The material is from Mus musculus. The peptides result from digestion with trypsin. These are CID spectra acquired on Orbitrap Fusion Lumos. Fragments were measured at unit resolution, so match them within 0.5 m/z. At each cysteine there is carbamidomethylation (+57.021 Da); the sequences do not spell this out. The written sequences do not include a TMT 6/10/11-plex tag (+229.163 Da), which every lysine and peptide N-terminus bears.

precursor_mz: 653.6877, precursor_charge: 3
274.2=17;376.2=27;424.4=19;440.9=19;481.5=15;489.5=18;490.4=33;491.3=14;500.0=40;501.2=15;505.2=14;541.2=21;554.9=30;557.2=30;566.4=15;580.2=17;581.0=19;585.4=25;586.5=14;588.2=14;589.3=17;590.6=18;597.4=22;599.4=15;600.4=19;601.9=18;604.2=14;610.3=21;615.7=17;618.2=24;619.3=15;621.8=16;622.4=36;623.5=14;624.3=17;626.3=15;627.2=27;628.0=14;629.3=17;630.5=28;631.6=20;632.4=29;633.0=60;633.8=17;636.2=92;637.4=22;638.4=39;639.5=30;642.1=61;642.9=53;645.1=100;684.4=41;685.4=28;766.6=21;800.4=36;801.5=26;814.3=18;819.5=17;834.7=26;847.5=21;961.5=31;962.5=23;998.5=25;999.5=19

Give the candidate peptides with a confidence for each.
  NIQVYNPTPNSLDVR: 99%

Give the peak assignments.
m/z 274.2: y2
m/z 500.0: y9++
m/z 557.2: y10++
m/z 580.2: b8++
m/z 585.4: b3
m/z 589.3: y5
m/z 638.4: y11++
m/z 684.4: b4
m/z 800.4: y7
m/z 819.5: a5
m/z 847.5: b5
m/z 961.5: b6
m/z 962.5: b6 iso1
m/z 998.5: y9
m/z 999.5: y9 iso1

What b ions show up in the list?
b3, b4, b5, b6 and b8.

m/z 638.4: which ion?
The peak at m/z 638.4 is the ion y11++, which here means the last 11 residues (YNPTPNSLDVR), charge 2+.